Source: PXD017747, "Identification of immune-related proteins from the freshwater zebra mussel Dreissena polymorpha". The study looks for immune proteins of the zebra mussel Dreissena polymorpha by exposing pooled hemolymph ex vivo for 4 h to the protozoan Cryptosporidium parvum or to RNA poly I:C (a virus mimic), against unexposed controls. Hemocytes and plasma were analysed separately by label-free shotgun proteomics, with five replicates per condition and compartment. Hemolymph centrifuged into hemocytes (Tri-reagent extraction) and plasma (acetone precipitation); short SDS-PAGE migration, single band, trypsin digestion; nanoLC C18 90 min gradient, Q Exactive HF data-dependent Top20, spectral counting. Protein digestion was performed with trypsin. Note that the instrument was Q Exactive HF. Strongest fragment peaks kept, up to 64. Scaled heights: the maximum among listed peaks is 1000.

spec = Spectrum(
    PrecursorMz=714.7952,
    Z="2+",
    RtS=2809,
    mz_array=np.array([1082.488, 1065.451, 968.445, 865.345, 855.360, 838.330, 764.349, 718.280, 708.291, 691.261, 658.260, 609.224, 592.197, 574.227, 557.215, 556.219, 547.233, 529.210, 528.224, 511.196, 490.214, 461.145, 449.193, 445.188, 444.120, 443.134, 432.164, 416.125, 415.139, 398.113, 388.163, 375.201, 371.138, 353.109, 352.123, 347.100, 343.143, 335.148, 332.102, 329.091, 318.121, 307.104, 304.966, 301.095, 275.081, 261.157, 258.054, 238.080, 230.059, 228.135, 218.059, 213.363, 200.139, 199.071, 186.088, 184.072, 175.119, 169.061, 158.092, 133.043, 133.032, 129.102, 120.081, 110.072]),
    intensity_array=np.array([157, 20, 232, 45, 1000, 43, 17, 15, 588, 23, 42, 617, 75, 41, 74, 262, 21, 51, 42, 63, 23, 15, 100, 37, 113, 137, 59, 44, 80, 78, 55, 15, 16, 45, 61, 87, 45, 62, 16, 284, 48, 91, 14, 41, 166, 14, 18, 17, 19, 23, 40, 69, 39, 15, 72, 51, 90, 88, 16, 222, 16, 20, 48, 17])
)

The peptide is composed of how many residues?
Residues: 11.

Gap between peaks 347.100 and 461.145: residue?
A difference of 114.045 is observed; it matches asparagine (N), residue mass 114.043.

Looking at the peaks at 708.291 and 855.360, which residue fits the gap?
For a gap of 147.069, the match is phenylalanine (F), with residue mass 147.068.

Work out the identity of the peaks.
120.08: imm F
133.04: imm C(cam)
158.09: y1-NH3
169.06: b2-H2O
175.12: y1
200.14: internal-NL-CO
218.06: internal-GC[+57.0215]
228.14: internal-NL
275.08: internal-C[+57.0215]N
318.12: y2-NH3
329.09: b3-H2O
332.10: internal-GC[+57.0215]N
335.15: y2
347.10: b3
375.20: internal-NLF
388.16: internal-C[+57.0215]NL
432.16: y3-NH3
443.13: b4-H2O
444.12: b4-NH3
445.19: internal-GC[+57.0215]NL
449.19: y3
461.15: b4
556.22: b5-H2O
574.23: b5
592.20: y4-NH3
609.22: y4
691.26: y5-NH3
708.29: y5
838.33: y6-NH3
855.36: y6
968.45: y7
1065.45: y8-NH3
1082.49: y8

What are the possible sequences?
EGC[+57.0215]NLFVC[+57.0215]NC[+57.0215]R
How sure: secure

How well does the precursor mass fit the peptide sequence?
The theoretical m/z is 714.7945, which gives an error of +1.0 ppm.

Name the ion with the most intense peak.
You are looking at y6 at m/z 855.360, which corresponds to the last 6 residues (FVCNCR), charge 1+.

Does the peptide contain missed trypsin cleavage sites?
No missed sites.

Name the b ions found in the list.
b3, b4 and b5.